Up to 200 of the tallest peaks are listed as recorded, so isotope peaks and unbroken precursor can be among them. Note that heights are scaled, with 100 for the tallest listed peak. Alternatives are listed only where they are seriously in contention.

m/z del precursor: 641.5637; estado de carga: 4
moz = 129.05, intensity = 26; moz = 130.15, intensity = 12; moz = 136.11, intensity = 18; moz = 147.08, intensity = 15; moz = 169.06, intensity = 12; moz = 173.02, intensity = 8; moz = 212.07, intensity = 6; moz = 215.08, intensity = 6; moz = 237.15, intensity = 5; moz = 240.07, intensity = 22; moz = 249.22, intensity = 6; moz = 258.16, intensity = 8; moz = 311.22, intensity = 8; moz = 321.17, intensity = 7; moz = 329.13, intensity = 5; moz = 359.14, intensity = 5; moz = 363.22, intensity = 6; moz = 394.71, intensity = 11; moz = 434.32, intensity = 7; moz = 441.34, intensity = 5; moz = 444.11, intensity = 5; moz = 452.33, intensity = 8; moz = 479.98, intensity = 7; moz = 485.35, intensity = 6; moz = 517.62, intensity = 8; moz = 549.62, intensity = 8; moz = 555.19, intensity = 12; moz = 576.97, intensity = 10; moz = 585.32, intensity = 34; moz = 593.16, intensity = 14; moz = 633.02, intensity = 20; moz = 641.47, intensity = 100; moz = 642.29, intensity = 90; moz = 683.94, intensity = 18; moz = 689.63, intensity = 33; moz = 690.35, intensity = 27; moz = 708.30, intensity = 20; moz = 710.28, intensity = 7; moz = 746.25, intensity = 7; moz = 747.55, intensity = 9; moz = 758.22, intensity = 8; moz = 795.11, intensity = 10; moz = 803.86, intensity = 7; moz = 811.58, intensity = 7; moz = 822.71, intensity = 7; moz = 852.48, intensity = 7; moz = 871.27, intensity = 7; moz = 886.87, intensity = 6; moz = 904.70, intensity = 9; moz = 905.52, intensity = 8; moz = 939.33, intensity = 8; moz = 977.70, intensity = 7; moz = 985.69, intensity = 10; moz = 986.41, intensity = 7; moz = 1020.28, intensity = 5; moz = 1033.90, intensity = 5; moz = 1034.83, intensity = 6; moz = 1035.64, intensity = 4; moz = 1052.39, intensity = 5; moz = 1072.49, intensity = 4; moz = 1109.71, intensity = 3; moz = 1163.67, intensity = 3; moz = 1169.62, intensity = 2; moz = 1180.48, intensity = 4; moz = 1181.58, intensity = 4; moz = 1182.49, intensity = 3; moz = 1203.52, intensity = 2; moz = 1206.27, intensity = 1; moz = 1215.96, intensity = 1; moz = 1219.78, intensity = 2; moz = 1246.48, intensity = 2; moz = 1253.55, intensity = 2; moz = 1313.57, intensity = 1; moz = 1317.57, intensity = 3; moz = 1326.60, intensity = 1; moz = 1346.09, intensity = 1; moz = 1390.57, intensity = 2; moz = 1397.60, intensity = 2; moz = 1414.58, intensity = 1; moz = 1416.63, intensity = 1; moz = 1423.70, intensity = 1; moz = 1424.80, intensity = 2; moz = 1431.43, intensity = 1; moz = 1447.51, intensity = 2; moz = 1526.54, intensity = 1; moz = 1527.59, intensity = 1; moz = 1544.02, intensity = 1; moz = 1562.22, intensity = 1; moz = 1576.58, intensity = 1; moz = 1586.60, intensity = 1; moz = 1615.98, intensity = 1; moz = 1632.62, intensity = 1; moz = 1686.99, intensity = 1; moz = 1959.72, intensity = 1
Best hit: EQAPAPPNNTEPHQLNDYLMRK (confident)
Modified residues: none | Calculated monoisotopic mass: 2562.2285 Da | Taxon: Xenopus laevis | Precursor neutral mass: 2562.226 Da | Order not fixed by the main ion series: E1-Q2, P4-A5, P7-T10, N16-D17, Y18-L19, M20-R21
Interpreted peaks: 147.08 is y1+; 434.32 is y3+; 710.28 is y5+; 939.33 is y7+; 1052.39 is y8+; 1180.48 is y9+; 1317.57 is y10+; 1414.58 is y11+; 708.30 is y11++; 985.69 is y16++; 1033.90 is y17++; 689.63 is y17+++; 258.16 is b2+; 329.13 is b3+; 249.22 is b5++; 1020.28 is b10+; 1246.48 is b12+; 129.05 is y1-H2O+; 1163.67 is y9-NH3+; 1397.60 is y11-NH3+; 240.07 is b2-H2O+; 311.22 is b3-H2O+; 747.55 is b14-H2O++; 803.86 is b15-H2O++; 136.11 is immonium Y; 1181.58 is y9+ iso1

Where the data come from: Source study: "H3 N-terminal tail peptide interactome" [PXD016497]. The sample is from Xenopus laevis. Sample details: material: egg extract; extract: biotinylated H3.3 N-terminal tail peptide pull-down, streptavidin beads. For digestion, trypsin was used. The peptide ions were fragmented by HCD; the mass spectrometer was Orbitrap Fusion. Low-resolution MS/MS; allow 0.5 m/z on fragment masses.